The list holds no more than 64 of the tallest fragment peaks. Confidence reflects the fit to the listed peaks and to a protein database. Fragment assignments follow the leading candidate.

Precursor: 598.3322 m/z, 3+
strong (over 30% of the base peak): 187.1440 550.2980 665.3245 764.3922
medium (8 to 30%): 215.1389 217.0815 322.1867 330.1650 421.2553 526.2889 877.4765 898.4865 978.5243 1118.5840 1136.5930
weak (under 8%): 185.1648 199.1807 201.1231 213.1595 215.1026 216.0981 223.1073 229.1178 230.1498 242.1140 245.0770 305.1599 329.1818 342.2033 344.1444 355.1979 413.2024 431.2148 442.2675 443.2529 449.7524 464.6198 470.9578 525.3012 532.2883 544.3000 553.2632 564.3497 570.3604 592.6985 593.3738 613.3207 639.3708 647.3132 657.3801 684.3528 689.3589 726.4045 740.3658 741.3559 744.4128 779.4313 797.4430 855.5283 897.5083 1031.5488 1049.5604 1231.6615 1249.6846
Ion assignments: y2 +FR 322.1867; y3 +V 421.2553; y4 +E 550.2980; y5 +D 665.3245; y6 +V 764.3922; y7 +L 877.4765; y8 +T 978.5243; y9 +A 1049.5604; y10 +S 1136.5930; y11 +L 1249.6846; b2 +TI 215.1389; b4 +SQ[Deamidated] 431.2148; b5 +L 544.3000; b6 +L 657.3801; b7 +S 744.4128; y2-17 305.1599; y4-18 532.2883; y5-18 647.3132; y9-18 1031.5488; y10-18 1118.5840; y11-18 1231.6615; b4-18 413.2024; b5-18 526.2889; b6-18 639.3708; b7-18 726.4045; b8-18 797.4430; b9-18 898.4865; a2 187.1440; internal LV-28 185.1648; internal IS 201.1231; internal LV 213.1595; internal VD 215.1026; internal SQ[Deamidated] 217.0815; internal EV 229.1178; internal DE 245.0770; internal ISQ[Deamidated] 330.1650; internal VDE 344.1444; internal ISQ[Deamidated]L 443.2529
Peptide call: TISQ[Deamidated]LLSATLVDEVFR
Chance of being right: 0.99
Theoretical neutral mass: 1791.9618 Da
Mass error: +7.2 ppm
Bond coverage: 12 of 15
From protein: Replication protein A 32 kDa subunit (RPA2, P15927)
Organism: Homo sapiens
Order not shown by the fragments: T1-I2, S3-Q4, F15-R16

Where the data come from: Sampled organism(s): Homo sapiens. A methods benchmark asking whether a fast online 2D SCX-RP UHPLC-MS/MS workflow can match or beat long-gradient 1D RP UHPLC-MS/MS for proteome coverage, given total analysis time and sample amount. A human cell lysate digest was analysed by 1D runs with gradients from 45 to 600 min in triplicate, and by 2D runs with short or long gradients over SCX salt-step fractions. Experimental condition: run type: fraction series; material: cell lysate tryptic digest; method: 2D SCX-RP UHPLC-MS/MS, long gradients; fraction: SCX 20 mM salt step. Fragmented using HCD.